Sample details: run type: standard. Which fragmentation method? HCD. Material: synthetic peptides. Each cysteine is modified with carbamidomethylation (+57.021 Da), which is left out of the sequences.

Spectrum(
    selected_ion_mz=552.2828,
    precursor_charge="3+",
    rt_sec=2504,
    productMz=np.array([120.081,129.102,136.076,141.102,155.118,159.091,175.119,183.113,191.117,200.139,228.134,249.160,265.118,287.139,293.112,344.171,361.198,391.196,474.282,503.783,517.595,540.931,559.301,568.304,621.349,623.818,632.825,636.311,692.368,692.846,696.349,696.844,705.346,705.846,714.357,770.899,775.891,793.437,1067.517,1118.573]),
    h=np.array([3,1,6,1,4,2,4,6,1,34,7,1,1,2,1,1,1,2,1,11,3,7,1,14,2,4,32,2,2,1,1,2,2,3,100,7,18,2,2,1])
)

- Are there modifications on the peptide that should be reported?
  No, there is none to report.

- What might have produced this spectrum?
  NLYEEGRTAFLWR (almost certain, 99%)

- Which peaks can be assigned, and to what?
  {"imm(F)": 120.081, "imm(Y)": 136.076, "imm(W)": 159.091, "y1": 175.119, "a2": 200.139, "b2": 228.134, "int(YE-CO)": 265.118, "int(YE)": 293.112, "y2-NH3": 344.171, "y2": 361.198, "b3": 391.196, "y3": 474.282, "y8++": 503.783, "y9-H2O++": 559.301, "y9++": 568.304, "y4": 621.349, "y10-H2O++": 623.818, "y10++": 632.825, "y11-H2O++": 705.346, "y11-NH3++": 705.846, "y11++": 714.357, "y12++": 770.899, "y6": 793.437, "y9-NH3": 1118.573}

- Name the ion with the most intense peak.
  The peak at m/z 714.357 is the ion y11++, which here means the last 11 residues (YEEGRTAFLWR), charge 2+.

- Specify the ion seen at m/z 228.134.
  The ion b2 gives the peak at m/z 228.134; it corresponds to the first 2 residues (NL), charge 1+.

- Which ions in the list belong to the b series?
  b2 and b3.